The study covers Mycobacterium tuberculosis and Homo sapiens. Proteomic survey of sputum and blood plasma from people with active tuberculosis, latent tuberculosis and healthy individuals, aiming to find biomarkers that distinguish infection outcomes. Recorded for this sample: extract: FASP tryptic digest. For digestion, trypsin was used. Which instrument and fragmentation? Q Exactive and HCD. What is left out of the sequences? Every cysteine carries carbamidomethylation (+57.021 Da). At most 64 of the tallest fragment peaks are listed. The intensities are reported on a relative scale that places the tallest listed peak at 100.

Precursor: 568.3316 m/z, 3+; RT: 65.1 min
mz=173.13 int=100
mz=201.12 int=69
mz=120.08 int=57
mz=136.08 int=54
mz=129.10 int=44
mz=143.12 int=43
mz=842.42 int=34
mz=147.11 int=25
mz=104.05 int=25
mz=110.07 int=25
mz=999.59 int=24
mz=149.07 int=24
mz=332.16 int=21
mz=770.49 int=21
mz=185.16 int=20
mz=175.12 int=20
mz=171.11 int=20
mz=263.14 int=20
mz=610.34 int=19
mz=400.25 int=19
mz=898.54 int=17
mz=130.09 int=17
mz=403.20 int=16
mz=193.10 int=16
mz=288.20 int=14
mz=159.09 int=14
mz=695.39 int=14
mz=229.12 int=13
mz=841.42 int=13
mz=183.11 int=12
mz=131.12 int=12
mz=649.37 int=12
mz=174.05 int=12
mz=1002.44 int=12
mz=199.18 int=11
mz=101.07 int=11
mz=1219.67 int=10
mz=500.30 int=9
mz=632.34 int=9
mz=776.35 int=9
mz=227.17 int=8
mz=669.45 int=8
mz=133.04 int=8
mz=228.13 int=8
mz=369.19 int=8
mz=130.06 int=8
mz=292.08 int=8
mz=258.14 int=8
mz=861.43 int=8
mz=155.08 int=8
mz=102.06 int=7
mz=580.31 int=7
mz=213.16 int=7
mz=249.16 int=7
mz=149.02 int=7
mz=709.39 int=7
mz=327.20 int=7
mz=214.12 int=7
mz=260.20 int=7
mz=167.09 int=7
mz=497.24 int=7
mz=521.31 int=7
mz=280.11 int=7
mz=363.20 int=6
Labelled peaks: 173.13 a2, 201.12 b2, 136.08 imm(Y), 129.10 y1-H2O, 147.11 y1, 999.59 y9, 770.49 y7, 610.34 y11^2, 400.25 y4, 898.54 y8, 130.09 y1-NH3, 695.39 y13^2, 183.11 b2-H2O, 101.07 imm(Q), 1219.67 y11, 500.30 y9^2, 228.13 int. GLG
Interpretation: SLIGLGYTQTLRPGVK, 99%
Molecular formula: C77H131N21O22 | Precursor mass error: -2.8 ppm | Explained intensity: 43% | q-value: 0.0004 | Source protein: Non-selective voltage-gated ion channel VDAC3 (VDAC3, Q9Y277) | Residues: 241-256 | Species: Homo sapiens | Observed mass: 1701.973 Da | Termini: one end was not made by the enzyme